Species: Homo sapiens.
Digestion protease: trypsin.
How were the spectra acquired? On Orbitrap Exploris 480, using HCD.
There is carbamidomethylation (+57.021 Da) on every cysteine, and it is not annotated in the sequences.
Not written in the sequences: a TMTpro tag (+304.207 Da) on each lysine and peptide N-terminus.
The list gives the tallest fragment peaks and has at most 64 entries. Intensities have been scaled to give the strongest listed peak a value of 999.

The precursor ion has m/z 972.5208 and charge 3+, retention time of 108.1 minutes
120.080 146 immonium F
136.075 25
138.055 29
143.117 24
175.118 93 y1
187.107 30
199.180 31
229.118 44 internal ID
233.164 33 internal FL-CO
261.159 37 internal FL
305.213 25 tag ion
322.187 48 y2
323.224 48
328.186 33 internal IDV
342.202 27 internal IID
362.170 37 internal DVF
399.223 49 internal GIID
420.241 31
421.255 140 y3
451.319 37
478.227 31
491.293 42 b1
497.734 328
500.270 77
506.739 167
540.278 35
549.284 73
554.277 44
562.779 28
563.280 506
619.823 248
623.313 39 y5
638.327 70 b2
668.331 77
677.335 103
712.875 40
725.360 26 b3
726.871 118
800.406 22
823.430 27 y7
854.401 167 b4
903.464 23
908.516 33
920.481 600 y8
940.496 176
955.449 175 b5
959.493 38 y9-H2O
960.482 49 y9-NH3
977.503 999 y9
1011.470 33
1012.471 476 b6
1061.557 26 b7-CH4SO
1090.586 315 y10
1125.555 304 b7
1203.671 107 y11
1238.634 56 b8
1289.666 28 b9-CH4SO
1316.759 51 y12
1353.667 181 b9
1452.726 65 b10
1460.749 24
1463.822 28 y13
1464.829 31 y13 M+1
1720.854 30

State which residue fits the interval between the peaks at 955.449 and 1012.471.
The distance between the peaks is 57.022, which fits the residue mass of glycine (G), 57.021.

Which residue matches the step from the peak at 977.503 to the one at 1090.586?
The residue mass of leucine or isoleucine (L/I) is 113.084, which matches the gap of 113.083.

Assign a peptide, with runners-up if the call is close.
1. WM[Oxidation]SETGIIDVFLLLGPSISDVFR | 0.99

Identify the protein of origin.
Neutral alpha-glucosidase AB (GANAB, Q14697), residues 355 to 377.